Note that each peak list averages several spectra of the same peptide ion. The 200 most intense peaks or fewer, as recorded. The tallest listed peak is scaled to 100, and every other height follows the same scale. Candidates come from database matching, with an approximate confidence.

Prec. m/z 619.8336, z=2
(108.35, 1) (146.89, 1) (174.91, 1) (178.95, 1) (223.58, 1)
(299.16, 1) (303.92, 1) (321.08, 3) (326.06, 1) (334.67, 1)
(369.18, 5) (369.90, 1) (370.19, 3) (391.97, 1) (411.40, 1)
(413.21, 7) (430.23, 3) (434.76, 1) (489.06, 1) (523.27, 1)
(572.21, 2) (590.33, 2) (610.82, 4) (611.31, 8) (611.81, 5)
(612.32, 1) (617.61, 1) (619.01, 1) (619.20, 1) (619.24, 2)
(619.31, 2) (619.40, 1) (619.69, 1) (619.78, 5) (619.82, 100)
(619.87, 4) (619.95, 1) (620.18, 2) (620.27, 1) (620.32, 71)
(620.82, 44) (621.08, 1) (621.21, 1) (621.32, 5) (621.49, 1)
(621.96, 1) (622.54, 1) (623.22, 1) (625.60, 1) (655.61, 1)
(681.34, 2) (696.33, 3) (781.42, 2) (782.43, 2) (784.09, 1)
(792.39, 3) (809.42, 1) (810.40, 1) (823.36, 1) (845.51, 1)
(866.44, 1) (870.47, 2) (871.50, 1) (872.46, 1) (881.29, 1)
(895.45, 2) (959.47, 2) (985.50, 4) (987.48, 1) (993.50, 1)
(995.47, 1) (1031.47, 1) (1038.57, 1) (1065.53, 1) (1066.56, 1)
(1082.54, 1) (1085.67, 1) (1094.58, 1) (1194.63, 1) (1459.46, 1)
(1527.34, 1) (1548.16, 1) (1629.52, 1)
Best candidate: RPDAAGQLPSAR
Reliability: 0.99
Runners-up: none
Modifications: none | Formula: C51H87N19O17 | Bond coverage: 6 of 11
Matched peaks: internal-GQL 299.16 | b3 369.18 | y4-NH3 413.21 | y4 430.23 | precursor-H2O++ 610.82 | precursor-NH3++ 611.31 | precursor-NH3++ M+1 611.81 | precursor-NH3++ M+2 612.32 | precursor++ 619.82 | b7 696.33 | y8-H2O 781.42 | y8-H2O M+1 782.43 | b8-NH3 792.39 | b8 809.42 | y9 870.47 | y10 985.50 | b10 993.50 | y11-NH3 1065.53 | y11 1082.54

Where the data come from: The specimen is from Zea mays. The fragments were produced by CID.